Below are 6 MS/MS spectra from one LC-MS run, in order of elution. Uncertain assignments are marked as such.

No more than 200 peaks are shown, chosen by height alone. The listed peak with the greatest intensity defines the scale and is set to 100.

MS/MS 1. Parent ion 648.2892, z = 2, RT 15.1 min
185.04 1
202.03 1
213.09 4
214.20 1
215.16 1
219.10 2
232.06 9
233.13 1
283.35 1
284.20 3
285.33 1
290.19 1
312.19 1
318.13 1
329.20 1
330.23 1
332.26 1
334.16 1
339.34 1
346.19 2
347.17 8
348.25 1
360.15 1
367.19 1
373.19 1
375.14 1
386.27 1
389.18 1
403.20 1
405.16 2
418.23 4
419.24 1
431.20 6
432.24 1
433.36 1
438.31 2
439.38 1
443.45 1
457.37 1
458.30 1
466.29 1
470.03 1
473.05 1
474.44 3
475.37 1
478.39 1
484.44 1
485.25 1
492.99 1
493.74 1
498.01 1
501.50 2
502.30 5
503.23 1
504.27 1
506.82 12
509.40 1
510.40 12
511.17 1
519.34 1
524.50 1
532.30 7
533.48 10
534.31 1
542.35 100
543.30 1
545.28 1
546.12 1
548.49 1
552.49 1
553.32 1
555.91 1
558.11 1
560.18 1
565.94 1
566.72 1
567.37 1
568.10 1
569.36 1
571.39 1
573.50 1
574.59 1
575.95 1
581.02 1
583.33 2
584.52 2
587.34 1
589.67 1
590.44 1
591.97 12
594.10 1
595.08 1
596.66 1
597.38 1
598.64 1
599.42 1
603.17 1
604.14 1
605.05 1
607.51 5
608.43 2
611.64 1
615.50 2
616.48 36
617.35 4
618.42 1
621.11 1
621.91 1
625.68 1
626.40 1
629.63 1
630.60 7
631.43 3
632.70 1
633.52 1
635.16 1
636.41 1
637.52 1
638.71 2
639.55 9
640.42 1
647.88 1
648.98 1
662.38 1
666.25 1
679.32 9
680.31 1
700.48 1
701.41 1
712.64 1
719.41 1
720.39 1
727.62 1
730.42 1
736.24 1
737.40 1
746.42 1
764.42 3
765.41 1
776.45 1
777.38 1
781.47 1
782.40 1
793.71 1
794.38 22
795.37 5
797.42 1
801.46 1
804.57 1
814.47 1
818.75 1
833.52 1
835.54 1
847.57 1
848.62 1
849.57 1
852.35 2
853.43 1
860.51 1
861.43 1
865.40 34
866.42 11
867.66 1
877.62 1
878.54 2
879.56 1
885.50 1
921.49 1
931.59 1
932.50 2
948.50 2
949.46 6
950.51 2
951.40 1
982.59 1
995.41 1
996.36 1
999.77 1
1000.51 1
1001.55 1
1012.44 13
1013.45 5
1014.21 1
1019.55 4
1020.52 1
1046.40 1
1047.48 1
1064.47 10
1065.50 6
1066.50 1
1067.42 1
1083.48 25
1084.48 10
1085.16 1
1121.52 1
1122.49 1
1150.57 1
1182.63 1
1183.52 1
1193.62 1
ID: unknown

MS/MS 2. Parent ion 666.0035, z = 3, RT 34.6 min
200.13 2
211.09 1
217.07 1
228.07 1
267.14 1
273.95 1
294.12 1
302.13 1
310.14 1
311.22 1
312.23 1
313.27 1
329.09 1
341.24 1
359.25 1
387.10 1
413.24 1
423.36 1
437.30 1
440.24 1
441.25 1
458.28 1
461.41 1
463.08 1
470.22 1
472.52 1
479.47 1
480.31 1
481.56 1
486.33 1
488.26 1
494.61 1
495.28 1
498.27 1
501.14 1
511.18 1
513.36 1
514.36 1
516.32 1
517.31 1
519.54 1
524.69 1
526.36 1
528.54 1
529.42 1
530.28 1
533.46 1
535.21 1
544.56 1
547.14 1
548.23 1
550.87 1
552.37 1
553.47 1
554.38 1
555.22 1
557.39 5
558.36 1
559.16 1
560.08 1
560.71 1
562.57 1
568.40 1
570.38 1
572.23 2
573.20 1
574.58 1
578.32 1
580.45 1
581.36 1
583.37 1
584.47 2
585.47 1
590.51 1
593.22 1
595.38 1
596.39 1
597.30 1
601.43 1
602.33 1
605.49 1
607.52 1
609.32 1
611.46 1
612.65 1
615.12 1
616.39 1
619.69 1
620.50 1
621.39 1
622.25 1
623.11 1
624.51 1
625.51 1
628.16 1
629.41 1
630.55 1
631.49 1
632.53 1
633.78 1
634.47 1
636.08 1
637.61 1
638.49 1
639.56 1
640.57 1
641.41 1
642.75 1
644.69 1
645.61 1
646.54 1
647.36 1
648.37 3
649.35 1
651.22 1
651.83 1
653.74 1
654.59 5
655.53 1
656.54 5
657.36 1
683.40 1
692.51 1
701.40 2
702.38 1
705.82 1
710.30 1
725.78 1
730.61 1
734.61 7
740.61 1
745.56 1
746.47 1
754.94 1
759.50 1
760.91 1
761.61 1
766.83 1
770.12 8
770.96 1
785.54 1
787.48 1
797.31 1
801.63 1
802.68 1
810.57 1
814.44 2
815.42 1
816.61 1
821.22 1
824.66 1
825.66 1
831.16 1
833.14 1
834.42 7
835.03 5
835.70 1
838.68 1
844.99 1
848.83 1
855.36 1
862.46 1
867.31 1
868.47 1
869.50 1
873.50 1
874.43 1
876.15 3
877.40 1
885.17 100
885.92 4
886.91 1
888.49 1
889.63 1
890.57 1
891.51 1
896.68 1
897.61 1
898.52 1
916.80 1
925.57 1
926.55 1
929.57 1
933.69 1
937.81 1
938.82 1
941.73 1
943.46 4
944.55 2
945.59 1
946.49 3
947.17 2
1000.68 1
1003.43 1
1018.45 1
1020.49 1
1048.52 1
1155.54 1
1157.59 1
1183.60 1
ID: NITEAGTSYSVLQGNDKAK 0.60 / something else 0.40
Interpreted peaks:
y14++: 734.61
y15++: 770.12
y16++: 834.42
y17++: 885.17
y5-H2O: 557.39
y17-H2O++: 876.15
y5-H2O M+1: 558.36

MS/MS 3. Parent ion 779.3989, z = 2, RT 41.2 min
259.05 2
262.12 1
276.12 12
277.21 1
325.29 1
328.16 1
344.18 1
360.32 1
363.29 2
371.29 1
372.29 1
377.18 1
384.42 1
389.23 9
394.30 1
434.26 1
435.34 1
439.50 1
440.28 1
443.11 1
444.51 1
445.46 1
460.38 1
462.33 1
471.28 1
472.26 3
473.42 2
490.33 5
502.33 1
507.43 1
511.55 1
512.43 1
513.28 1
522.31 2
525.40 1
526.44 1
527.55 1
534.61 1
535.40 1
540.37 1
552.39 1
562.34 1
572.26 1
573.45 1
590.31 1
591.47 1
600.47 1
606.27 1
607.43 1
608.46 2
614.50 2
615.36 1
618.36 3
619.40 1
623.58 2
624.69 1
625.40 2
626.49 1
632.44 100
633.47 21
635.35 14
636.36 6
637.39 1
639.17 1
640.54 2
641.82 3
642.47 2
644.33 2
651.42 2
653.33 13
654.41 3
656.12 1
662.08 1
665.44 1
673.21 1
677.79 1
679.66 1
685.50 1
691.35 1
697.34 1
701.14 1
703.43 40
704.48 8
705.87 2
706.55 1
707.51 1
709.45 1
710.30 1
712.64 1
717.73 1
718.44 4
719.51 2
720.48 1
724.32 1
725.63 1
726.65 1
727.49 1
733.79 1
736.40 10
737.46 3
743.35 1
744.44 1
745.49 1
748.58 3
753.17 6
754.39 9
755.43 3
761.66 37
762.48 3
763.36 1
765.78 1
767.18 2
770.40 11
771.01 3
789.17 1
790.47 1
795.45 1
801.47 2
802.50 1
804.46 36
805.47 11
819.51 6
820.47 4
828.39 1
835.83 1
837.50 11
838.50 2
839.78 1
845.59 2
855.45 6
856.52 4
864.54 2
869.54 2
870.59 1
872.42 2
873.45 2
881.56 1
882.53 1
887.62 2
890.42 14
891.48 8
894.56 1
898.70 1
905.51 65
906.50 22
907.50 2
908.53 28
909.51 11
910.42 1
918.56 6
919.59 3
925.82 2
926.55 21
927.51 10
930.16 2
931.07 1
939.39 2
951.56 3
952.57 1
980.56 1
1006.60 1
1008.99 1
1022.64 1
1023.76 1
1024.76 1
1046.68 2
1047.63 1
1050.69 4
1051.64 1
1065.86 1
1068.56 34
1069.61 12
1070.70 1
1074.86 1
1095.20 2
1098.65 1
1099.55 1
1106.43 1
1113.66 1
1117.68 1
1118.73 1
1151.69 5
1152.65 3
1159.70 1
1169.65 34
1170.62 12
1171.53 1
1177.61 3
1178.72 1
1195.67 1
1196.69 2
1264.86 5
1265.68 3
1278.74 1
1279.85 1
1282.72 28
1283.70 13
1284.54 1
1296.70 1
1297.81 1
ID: unknown

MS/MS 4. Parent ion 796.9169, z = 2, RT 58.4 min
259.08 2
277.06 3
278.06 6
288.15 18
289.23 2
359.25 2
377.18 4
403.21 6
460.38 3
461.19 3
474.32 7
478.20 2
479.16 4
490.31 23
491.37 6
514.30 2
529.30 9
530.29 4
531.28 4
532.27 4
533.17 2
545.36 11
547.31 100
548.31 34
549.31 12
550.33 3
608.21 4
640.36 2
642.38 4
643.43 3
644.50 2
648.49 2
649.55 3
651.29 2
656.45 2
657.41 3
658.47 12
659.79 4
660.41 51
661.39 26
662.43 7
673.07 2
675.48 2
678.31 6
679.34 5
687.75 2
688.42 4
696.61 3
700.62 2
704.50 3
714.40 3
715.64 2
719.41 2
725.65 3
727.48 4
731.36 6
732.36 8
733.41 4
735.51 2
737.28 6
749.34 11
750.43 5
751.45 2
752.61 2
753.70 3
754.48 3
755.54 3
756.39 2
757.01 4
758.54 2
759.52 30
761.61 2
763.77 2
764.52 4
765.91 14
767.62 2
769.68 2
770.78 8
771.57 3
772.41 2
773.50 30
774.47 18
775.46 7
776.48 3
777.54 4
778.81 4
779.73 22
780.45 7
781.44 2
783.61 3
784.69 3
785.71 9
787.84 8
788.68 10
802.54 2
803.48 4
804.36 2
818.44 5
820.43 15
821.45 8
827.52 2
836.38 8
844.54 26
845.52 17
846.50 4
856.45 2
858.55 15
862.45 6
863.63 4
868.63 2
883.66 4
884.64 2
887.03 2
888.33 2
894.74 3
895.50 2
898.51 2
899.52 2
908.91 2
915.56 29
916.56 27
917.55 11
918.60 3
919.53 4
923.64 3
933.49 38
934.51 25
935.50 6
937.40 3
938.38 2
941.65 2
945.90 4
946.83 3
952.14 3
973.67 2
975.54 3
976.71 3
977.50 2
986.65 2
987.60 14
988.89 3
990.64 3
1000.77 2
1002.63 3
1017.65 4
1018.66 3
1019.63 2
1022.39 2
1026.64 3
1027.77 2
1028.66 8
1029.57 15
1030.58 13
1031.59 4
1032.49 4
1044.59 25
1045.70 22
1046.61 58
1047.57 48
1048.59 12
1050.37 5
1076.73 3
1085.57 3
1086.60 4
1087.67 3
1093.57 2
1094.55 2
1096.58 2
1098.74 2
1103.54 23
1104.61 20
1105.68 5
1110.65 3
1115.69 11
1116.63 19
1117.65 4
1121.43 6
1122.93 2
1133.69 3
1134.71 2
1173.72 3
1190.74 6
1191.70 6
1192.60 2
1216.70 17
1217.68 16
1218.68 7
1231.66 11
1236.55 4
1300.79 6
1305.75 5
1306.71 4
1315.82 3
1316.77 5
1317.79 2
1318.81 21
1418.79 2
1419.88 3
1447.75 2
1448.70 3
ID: unidentified

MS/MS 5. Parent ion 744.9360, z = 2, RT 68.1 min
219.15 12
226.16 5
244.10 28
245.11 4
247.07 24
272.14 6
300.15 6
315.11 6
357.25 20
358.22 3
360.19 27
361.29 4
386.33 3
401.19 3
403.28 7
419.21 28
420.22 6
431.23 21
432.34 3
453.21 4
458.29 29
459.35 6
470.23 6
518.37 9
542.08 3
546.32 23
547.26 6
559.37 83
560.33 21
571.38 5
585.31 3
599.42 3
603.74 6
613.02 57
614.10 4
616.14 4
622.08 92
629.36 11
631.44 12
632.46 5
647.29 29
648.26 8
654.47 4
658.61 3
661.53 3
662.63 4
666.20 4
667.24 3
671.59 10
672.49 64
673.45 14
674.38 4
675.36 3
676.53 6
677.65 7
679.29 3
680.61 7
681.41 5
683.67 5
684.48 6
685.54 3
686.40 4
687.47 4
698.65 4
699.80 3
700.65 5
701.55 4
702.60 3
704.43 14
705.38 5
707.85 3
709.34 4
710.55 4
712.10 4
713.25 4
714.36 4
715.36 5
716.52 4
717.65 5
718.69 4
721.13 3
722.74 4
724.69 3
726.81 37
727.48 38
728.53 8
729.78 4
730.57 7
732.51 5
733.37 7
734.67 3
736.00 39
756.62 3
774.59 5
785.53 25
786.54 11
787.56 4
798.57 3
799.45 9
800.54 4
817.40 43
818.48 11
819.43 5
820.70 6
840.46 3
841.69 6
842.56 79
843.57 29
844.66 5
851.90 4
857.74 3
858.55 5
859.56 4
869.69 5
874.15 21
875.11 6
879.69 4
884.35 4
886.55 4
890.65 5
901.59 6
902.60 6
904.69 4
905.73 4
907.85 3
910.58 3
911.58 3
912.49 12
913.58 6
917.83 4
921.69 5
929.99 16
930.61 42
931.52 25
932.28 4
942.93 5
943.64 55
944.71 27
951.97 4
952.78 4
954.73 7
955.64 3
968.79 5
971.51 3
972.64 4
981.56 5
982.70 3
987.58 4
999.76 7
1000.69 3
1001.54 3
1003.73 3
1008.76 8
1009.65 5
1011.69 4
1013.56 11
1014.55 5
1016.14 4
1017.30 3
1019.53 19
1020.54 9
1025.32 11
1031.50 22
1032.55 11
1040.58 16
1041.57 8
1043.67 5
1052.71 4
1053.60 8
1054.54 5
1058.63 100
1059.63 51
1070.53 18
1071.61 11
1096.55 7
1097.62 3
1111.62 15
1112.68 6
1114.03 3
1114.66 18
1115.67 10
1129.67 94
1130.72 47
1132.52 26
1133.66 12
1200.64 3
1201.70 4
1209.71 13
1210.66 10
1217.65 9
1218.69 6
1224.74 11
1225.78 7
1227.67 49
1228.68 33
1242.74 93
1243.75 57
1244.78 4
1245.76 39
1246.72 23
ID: FVLADTGLLTTLPK 0.99
Error: -1.7 ppm
Residues the ladder does not order: P13-K14
Interpreted peaks:
y2: 244.10
y3: 357.25
y4: 458.29
y5: 559.37
y6: 672.49
y7: 785.53
y8: 842.56
y9: 943.64
y10: 1058.63
y11: 1129.67
y12: 1242.74
y12++: 622.08
y13++: 671.59
b2: 247.07
b3: 360.19
b4: 431.23
b5: 546.32
b6: 647.29
b7: 704.43
b8: 817.40
b9: 930.61
b10: 1031.50
b11: 1132.52
b12: 1245.76
y2-H2O: 226.16
y6-H2O: 654.47
y10-H2O: 1040.58
y11-H2O: 1111.62
y12-H2O: 1224.74
b6-H2O: 629.36
b7-H2O: 686.40
b8-H2O: 799.45
b9-H2O: 912.49
b10-H2O: 1013.56
b11-H2O: 1114.66
a2: 219.15
a4: 403.28
a5: 518.37
p-H2O++: 736.00
y3 M+1: 358.22
b3 M+1: 361.29
b4 M+1: 432.34
y4 M+1: 459.35
b5 M+1: 547.26
y5 M+1: 560.33
b6 M+1: 648.26
y6 M+1: 673.45
b7 M+1: 705.38
y7 M+1: 786.54
b8-H2O M+1: 800.54
b8 M+1: 818.48
y8 M+1: 843.57
b9-H2O M+1: 913.58
b9 M+1: 931.52
y9 M+1: 944.71
b10-H2O M+1: 1014.55
b10 M+1: 1032.55
y10 M+1: 1059.63
b11-H2O M+1: 1115.67
y11 M+1: 1130.72
b11 M+1: 1133.66
y12 M+1: 1243.75
b12 M+1: 1246.72

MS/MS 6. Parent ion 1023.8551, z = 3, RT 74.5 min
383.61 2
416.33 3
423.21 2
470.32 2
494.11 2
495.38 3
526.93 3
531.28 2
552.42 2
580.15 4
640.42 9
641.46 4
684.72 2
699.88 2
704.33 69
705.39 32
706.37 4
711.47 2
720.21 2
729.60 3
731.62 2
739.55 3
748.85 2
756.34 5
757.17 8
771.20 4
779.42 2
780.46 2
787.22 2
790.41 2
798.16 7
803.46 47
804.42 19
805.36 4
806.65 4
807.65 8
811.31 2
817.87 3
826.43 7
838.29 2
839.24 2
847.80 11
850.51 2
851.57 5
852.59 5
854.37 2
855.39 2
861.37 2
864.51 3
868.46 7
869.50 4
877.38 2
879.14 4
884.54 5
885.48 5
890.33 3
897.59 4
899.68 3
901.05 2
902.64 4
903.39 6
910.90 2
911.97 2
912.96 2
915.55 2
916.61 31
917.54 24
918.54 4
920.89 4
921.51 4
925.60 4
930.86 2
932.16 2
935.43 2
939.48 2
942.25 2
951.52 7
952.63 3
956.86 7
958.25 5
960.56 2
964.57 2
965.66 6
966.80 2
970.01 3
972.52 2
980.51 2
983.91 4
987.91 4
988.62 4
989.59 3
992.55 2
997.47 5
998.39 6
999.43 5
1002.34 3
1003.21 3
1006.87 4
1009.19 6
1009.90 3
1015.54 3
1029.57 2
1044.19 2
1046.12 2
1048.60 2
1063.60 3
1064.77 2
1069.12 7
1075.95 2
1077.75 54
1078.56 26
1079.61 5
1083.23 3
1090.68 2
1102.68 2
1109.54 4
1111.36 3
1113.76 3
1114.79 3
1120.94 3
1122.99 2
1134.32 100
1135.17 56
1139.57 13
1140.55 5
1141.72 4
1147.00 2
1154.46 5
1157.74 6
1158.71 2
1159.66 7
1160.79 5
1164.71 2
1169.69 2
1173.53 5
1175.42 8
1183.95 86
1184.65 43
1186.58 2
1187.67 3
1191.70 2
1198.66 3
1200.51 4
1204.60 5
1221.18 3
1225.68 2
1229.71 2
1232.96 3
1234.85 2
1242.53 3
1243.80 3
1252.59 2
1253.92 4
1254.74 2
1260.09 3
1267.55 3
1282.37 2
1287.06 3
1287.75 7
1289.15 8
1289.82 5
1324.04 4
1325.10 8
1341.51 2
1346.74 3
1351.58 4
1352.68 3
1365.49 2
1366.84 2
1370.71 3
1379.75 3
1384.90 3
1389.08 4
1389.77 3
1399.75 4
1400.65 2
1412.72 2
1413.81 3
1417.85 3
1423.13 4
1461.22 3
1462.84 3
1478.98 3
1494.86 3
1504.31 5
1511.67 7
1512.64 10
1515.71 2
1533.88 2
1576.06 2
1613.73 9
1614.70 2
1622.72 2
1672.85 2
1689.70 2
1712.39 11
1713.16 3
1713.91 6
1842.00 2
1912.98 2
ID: LPQGVEMIM[Oxidation]PGDNITVEAELIVPIAM[Oxidation]EK 0.55 / LPQGVEM[Oxidation]IMPGDNITVEAELIVPIAM[Oxidation]EK 0.35
Interpreted peaks under the best match:
y3: 423.21
y6: 704.33
y7: 803.46
y8: 916.61
y9: 1029.57
b5: 495.38
b8: 868.46
b9: 1015.54
b11: 1169.69
b14: 1511.67
b20++: 1077.75
b21++: 1134.32
b22++: 1183.95
b22-NH3++: 1175.42
y6 M+1: 705.39
y7 M+1: 804.42
b8 M+1: 869.50

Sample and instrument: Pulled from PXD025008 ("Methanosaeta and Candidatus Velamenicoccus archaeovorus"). Conditions of this sample: run type: fraction series; organism: Methanosaeta and Candidatus Velamenicoccus archaeovorus (enrichment culture); material: cells; medium: methanogenic medium with limonene as carbon source; extract: 10 000 S pellet (10kS cells); fraction: gel slice 02. Digestion of the proteins employed trypsin. How were the spectra acquired? On LTQ Orbitrap Velos, using CID. Expect fragment mass errors of up to 0.5 m/z.